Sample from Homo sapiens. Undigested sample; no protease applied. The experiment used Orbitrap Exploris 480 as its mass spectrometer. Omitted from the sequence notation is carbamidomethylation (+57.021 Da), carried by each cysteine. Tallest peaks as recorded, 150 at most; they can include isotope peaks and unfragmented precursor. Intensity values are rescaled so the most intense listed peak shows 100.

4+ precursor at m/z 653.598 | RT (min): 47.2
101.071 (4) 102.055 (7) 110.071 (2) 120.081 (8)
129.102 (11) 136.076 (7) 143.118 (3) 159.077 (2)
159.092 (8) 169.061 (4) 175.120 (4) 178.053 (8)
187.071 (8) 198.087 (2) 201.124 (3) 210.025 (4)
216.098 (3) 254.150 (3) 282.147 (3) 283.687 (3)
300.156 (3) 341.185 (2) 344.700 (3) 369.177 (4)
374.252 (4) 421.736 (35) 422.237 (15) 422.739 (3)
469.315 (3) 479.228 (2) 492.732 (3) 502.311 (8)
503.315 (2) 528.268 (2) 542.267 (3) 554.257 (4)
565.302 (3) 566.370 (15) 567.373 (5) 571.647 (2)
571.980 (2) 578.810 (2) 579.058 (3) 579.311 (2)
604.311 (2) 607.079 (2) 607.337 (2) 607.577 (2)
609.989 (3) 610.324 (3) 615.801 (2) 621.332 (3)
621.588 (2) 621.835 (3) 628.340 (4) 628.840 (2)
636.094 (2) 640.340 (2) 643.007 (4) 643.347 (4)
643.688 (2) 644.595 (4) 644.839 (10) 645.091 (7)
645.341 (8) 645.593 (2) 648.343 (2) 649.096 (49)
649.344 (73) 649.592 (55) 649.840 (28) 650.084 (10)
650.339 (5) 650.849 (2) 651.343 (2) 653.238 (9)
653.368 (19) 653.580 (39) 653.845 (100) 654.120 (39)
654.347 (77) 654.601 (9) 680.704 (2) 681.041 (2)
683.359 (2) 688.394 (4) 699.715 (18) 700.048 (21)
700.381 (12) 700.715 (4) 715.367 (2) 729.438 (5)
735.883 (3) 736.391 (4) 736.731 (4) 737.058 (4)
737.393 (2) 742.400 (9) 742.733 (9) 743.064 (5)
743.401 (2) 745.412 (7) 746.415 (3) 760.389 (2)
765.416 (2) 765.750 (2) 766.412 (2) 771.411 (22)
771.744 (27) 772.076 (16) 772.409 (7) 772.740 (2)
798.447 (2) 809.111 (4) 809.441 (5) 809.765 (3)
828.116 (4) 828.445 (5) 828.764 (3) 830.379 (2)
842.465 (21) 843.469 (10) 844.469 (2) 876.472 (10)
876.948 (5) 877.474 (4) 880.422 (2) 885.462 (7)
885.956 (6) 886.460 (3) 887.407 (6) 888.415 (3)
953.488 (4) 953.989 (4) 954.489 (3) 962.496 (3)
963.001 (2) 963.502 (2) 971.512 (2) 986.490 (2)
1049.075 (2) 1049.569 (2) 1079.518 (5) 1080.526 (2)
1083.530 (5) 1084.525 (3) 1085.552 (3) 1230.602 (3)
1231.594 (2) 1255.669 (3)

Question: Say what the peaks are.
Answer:
| m/z | ion |
|---|---|
| 175.120 | y_1+ |
| 374.252 | y_3+ |
| 502.311 | y_4+ |
| 688.394 | y_5+ |
| 344.700 | y_5++ |
| 745.412 | y_6+ |
| 842.465 | y_7+ |
| 421.736 | y_7++ |
| 971.512 | y_8+ |
| 565.302 | y_10++ |
| 571.647 | y_15+++ |
| 609.989 | y_16+++ |
| 643.007 | y_17+++ |
| 680.704 | y_18+++ |
| 1049.075 | y_19++ |
| 699.715 | y_19+++ |
| 742.400 | y_20+++ |
| 771.411 | y_21+++ |
| 578.810 | y_21++++ |
| 809.111 | y_22+++ |
| 607.079 | y_22++++ |
| 828.116 | y_23+++ |
| 187.071 | b_2+ |
| 300.156 | b_3+ |
| 885.462 | b_17++ |
| 962.496 | b_19++ |
| 953.488 | y_8-H2O+ |
| 169.061 | b_2-H2O+ |
| 282.147 | b_3-H2O+ |
| 369.177 | b_4-H2O+ |
| 554.257 | b_6-H2O+ |
| 648.343 | b_12-NH3++ |
| 876.948 | b_17-NH3++ |
| 102.055 | a_1+ |
| 159.077 | a_2+ |
| 649.096 | precursor-H2O++++ |
| 649.344 | precursor-NH3++++ |
| 198.087 | internal-SQ-H2O |
| 201.124 | internal-LS |
| 216.098 | internal-SQ |
| 101.071 | immonium Q |
| 159.092 | immonium W |
| 422.237 | y_7++ isotope |
| 422.739 | y_7++ 2nd isotope |
| 503.315 | y_4+ isotope |
| 571.980 | y_15+++ isotope |
| 579.058 | y_21++++ isotope |
| 579.311 | y_21++++ 2nd isotope |
| 610.324 | y_16+++ isotope |
| 643.347 | y_17+++ isotope |
| 649.592 | precursor-NH3++++ isotope |
| 649.840 | precursor-NH3++++ 2nd isotope |
| 681.041 | y_18+++ isotope |
| 700.048 | y_19+++ isotope |
| 700.381 | y_19+++ 2nd isotope |
| 700.715 | y_19+++ 3rd isotope |
| 742.733 | y_20+++ isotope |
| 743.064 | y_20+++ 2nd isotope |
| 743.401 | y_20+++ 3rd isotope |
| 746.415 | y_6+ isotope |
| 771.744 | y_21+++ isotope |
| 772.076 | y_21+++ 2nd isotope |
| 772.409 | y_21+++ 3rd isotope |
| 809.441 | y_22+++ isotope |
| 828.445 | y_23+++ isotope |
| 843.469 | y_7+ isotope |
| 844.469 | y_7+ 2nd isotope |
| 885.956 | b_17++ isotope |
| 886.460 | b_17++ 2nd isotope |
| 954.489 | y_8-H2O+ isotope |
| 963.001 | b_19++ isotope |
| 963.502 | b_19++ 2nd isotope |
| 1049.569 | y_19++ isotope |

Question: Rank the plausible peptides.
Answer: EGLSQGLVDREKGLSAEPGWQAKR
How sure: 99%